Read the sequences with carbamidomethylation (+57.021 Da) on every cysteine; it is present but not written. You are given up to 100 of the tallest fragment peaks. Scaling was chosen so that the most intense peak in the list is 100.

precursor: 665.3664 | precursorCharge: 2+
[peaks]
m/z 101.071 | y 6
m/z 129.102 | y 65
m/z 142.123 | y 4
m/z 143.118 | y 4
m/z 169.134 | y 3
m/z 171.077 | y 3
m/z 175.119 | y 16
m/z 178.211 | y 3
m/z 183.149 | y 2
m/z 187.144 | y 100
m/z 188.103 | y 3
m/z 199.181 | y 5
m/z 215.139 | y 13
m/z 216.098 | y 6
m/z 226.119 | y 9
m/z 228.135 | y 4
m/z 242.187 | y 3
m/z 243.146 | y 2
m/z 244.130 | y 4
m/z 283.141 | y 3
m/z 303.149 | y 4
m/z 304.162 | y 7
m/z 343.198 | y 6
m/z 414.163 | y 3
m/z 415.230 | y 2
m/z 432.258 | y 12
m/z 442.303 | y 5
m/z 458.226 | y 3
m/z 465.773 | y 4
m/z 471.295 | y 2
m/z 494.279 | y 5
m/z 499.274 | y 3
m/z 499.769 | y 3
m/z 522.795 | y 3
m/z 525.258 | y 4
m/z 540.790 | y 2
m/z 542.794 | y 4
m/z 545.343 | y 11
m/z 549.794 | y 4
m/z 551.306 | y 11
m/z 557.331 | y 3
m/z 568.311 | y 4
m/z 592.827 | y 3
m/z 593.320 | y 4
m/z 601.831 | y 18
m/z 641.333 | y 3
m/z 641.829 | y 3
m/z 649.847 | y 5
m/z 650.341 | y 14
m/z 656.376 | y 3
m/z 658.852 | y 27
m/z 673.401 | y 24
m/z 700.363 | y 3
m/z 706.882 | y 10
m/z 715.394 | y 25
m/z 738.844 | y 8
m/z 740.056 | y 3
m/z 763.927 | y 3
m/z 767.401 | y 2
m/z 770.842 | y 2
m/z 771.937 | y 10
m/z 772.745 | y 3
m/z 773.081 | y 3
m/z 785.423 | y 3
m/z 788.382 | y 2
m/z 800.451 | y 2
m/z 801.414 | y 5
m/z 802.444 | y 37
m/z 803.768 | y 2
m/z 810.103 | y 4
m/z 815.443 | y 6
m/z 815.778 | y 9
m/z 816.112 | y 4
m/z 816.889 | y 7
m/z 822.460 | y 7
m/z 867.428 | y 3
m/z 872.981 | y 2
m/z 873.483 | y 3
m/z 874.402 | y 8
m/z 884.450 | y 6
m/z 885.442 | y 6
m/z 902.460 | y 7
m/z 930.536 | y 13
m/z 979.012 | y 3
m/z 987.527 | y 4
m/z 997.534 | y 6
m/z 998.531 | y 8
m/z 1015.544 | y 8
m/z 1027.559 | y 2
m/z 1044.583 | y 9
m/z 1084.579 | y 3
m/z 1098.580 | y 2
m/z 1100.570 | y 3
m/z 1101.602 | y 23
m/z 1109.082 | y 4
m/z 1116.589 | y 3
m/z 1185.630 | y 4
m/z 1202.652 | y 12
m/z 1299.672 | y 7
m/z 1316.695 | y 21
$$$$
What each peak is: no assignments
Suggested sequence: no confident match

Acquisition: Species: Borreliella burgdorferi. Sample details: run type: fraction series; strain: B31-5A4; extract: total proteome, high pH reversed-phase fractionation; fraction: fraction 8.